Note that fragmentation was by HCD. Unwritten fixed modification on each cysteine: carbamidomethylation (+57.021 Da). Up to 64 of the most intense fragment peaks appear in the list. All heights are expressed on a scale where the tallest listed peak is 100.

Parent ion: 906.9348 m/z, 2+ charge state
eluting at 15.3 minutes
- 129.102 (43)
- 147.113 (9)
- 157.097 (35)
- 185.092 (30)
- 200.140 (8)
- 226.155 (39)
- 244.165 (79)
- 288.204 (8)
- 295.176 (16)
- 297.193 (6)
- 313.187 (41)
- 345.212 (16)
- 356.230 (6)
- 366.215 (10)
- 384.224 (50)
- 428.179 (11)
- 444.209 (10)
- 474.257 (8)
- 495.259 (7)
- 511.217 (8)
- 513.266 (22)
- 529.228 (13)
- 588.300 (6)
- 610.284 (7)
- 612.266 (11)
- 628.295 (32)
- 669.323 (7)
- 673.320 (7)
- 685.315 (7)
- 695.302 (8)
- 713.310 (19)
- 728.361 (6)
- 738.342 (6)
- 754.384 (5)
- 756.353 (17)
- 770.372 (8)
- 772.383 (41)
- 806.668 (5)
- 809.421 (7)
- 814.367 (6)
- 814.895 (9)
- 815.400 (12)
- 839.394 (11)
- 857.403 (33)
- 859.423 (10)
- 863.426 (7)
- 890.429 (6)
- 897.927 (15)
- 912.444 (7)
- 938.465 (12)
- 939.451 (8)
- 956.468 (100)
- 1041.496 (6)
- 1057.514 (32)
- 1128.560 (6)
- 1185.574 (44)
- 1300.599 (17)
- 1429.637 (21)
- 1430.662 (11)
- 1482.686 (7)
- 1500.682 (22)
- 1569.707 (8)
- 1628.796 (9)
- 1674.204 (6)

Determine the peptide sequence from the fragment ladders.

Taking the precursor at m/z 906.9348 with its charge of 2+, we get a neutral mass of 1811.855 Da.

y series, read from the C-terminus, starting from water plus a proton (19.018):
y1 147.113: +128.095 = K
y2 244.165: +97.052 = P
y3 345.212: +101.047 = T
y4 474.257: +129.045 = E
y5 588.300: +114.043 = N
y7 772.383: +184.083 = a gap that may be P + S (this step gives no order)
y8 859.423: +87.040 = S
y9 956.468: +97.045 = P
y10 1057.514: +101.046 = T
y11 1128.560: +71.046 = A
y12 1185.574: +57.014 = G
y13 1300.599: +115.025 = D
y14 1429.637: +129.038 = E
y15 1500.682: +71.045 = A
Intact peptide (MH+) less the final y ion: 312.18 = residues not identified by this step

The b ions, taken from the N-terminus, build up from a proton (1.007):
b2 185.092: +184.085 = a gap that may be P + S (this step gives no order)
b3 313.187: +128.095 = K
b4 384.224: +71.037 = A
b5 513.266: +129.042 = E
b6 628.295: +115.029 = D
b7 685.315: +57.020 = G
b8 756.353: +71.038 = A
b9 857.403: +101.050 = T
b11 1041.496: +184.093 = a gap that may be P + S (this step gives no order)
b? 1569.707: +528.211 = residues not identified by this step
MH+ - H2O - last b ion: 225.14 = a gap that may be K + P (this step gives no order)

Reading, N- to C-terminus: <gap 184.085>KAEDGATPS<gap 184.083>NETPK (unresolved stretches are given as masses).

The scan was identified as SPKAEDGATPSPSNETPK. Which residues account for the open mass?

184.085: SP, 184.085 by calculation
184.083: PS, 184.085 by calculation
Total: 1811.854 Da calculated, 1811.855 Da from the precursor.

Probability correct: 99%
Identified fragments: 956.468 y9; 244.165 y2; 384.224 b4; 1185.574 y12; 129.102 y1-H2O; 313.187 b3; 772.383 y7; 226.155 y2-H2O; 157.097 a2; 857.403 b9; 628.295 b6; 1057.514 y10; 185.092 b2; 513.266 b5; 1500.682 y15; 1429.637 y14; 756.353 b8; 1300.599 y13; 345.212 y3; 295.176 b3-H2O; 897.927 p-H2O^2; 529.228 internal PSNET; 815.400 y16^2 isotope; 938.465 y9-H2O; 839.394 b9-H2O; 428.179 internal PSNE; 612.266 internal PSPSNE; 859.423 y8; 444.209 internal KAED; 366.215 b4-H2O; 147.113 y1; 814.895 y16^2; 939.451 y9-NH3; 1569.707 b16; 474.257 y4; 200.140 internal KA; 495.259 b5-H2O; 685.315 b7; 1482.686 y15-H2O; 863.426 y17^2; 610.284 b6-H2O; 1041.496 b11; 738.342 b8-H2O; 356.230 a4; 588.300 y5; 728.361 a8; 1128.560 y11; 297.193 internal PKA